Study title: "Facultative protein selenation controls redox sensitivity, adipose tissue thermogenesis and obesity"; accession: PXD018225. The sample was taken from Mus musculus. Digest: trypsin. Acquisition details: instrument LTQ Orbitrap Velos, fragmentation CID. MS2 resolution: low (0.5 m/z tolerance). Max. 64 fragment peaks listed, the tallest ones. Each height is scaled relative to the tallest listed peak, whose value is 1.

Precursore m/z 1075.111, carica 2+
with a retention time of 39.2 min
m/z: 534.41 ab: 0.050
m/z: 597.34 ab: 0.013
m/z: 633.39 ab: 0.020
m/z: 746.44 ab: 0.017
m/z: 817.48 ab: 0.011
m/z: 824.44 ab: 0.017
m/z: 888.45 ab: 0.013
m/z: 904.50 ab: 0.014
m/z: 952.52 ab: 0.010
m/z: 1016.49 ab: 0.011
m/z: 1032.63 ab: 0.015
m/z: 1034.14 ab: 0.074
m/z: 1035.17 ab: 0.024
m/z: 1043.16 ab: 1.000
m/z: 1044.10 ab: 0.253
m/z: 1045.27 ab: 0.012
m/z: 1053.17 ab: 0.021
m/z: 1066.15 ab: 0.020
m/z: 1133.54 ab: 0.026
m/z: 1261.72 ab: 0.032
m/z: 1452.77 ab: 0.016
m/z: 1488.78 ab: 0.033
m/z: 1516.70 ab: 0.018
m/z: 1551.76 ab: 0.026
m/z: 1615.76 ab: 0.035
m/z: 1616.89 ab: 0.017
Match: [TMT6plex]-GM[Oxidation]VQGGLGATQSALVGTK[TMT6plex]
How sure: highly likely
Monoisotopic mass: 2148.1978 Da | Intensity explained: 14% | Bond coverage: 8 of 17 | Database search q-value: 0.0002 | From protein: Perilipin-4 (Plin4, O88492) | Taxon: Mus musculus | Precursor neutral mass: 2148.207 Da | Order not shown by the fragments: G1-L7, G8-A9, G16-K18
Marked peaks:
mz,ion
534.41,y3 +GTK[TMT6plex]
633.39,y4 +V
746.44,y5 +L
817.48,y6 +A
904.50,y7 +S
1032.63,y8 +Q
1133.54,y9 +T
1261.72,y11 +GA
888.45,b7
1016.49,b9 +GA
1615.76,b15